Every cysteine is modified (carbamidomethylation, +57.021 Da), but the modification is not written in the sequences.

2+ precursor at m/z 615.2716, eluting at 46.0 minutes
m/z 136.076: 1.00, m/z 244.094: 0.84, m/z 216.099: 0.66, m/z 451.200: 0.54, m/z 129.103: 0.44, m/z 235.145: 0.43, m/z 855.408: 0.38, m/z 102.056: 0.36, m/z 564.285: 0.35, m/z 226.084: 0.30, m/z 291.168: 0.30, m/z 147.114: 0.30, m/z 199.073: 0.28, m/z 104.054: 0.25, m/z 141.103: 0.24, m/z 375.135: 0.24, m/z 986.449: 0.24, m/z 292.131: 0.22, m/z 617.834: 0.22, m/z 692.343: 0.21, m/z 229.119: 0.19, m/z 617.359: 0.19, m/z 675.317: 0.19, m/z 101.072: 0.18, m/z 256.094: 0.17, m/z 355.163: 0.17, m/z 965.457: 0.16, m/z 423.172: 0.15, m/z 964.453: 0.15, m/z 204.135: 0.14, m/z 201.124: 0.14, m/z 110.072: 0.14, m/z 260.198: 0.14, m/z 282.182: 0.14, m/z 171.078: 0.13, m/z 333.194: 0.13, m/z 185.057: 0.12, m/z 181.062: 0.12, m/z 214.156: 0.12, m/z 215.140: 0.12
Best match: NEMYQICSGK 0.99
Mods: only the fixed ones
Formula: C50H80N14O18S2
Calculated mass: 1228.5216 Da
Explained intensity: 68%
Source protein: Uncharacterized protein (CAALFM_C502410CA, A0A1D8PNG1)
Observed mass: 1228.529 Da
Order not shown by the fragments: N1-E2
Annotated peaks: 101.072 [imm. Q]; 102.056 [imm. E]; 104.054 [imm. M]; 129.103 [y1-H2O]; 136.076 [imm. Y]; 147.114 [y1]; 204.135 [y2]; 216.099 [a2]; 226.084 [b2-H2O]; 244.094 [b2]; 291.168 [y3]; 292.131 [internal YQ]; 375.135 [b3]; 423.172 [internal MYQ]; 451.200 [y4]; 564.285 [y5]; 675.317 [y6-NH3]; 692.343 [y6]; 855.408 [y7]; 986.449 [y8]

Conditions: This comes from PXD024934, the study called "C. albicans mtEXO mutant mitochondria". The biological source of the sample is Candida albicans. The digesting enzyme was trypsin. MS instrument: LTQ Orbitrap Elite | fragmentation: HCD.